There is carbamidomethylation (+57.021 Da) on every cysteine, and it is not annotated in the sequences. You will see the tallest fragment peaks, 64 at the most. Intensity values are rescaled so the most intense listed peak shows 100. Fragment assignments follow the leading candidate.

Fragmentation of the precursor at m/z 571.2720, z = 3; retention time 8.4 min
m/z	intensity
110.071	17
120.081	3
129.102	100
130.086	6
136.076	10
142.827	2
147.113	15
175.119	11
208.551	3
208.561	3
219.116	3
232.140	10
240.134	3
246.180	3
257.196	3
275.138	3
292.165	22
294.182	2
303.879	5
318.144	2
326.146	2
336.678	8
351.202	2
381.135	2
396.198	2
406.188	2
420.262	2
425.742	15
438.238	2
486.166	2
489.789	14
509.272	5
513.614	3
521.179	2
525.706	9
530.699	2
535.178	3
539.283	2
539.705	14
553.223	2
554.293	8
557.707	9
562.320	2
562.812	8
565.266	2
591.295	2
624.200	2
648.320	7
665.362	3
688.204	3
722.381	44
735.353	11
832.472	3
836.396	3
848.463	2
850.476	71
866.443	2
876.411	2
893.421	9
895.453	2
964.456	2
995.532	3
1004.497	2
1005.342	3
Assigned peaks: 147.113 y1, 246.180 y2, 591.295 y5, 648.320 y6, 735.353 y7, 836.396 y8, 893.421 y9, 964.456 y10, 876.411 b8, 129.102 y1-H2O, 130.086 y1-NH3, 565.266 p-H2O³⁺
Hits:
* KAKECMAGTSGSEEVK (prob. 90%)
Molecular formula: C68H118N20O27S2
Monoisotopic mass: 1710.7917 Da
Bonds covered: 8 of 15
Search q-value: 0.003
Protein match: Kinectin (KTN1, Q86UP2)
Position in protein: 1101-1116
Protein's organism: Homo sapiens
Measured neutral mass: 1710.794 Da
Another precursor seems to contribute: YKKGGVASGFK (2+, m/z 571.32): 292.165 b2, 294.182 y2, 351.202 y3, 420.262 b3, 509.272 y5, 665.362 y7, 722.381 y8, 848.463 b9, 850.476 y9, 995.532 b10

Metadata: The origin of the sample is Homo sapiens. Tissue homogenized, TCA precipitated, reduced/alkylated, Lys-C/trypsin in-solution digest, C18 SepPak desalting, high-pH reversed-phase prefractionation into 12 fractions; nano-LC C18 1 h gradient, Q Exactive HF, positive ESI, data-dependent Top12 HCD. Peptides were produced with trypsin as the protease. The spectra were recorded with HCD fragmentation.